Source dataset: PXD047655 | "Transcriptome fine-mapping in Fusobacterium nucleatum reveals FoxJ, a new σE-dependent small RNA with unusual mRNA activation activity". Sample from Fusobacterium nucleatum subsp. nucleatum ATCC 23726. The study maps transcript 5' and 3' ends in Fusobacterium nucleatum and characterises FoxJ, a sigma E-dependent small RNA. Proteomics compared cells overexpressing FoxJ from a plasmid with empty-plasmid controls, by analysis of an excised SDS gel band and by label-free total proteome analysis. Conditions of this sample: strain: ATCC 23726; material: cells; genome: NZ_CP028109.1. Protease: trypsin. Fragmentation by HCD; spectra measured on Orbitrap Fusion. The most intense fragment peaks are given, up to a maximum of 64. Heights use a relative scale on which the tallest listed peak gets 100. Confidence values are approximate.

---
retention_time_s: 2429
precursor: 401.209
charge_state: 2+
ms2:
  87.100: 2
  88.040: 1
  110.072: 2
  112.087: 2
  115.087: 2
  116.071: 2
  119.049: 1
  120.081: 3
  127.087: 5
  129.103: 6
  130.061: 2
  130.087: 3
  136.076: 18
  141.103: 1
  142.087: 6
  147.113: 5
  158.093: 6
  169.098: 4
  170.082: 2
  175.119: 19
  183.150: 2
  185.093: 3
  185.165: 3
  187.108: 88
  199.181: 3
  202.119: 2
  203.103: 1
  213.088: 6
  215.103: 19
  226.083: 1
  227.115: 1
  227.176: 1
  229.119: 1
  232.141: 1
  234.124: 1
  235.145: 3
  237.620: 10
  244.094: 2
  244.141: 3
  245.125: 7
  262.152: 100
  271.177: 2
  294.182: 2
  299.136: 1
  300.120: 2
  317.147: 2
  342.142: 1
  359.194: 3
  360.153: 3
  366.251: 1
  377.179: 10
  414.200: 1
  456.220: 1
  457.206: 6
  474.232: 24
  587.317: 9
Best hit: DVLPDSR
Chance of being right: 99%
Elemental formula: C33H56N10O13 | Share of listed intensity explained: 76% | Bonds covered: 5 of 6 | Source protein: Small ribosomal subunit protein uS7 (rpsG, Q8RIM0) | Neutral mass: 800.403 Da | Residues whose order the peaks leave open: D1-V2
Fragment matches: y2 = 262.15; a2 = 187.11; y4 = 474.23; b2 = 215.10; y1 = 175.12; y4 2+ = 237.62; y3 = 377.18; y5 = 587.32; y2-NH3 = 245.13; y1-NH3 = 158.09; internal PD = 213.09; y4-NH3 = 457.21; internal PD-CO = 185.09; y3-NH3 = 360.15; y2-H2O = 244.14; R-NH3 immonium = 112.09; internal PDS = 300.12; y4-H2O = 456.22; a1 = 88.04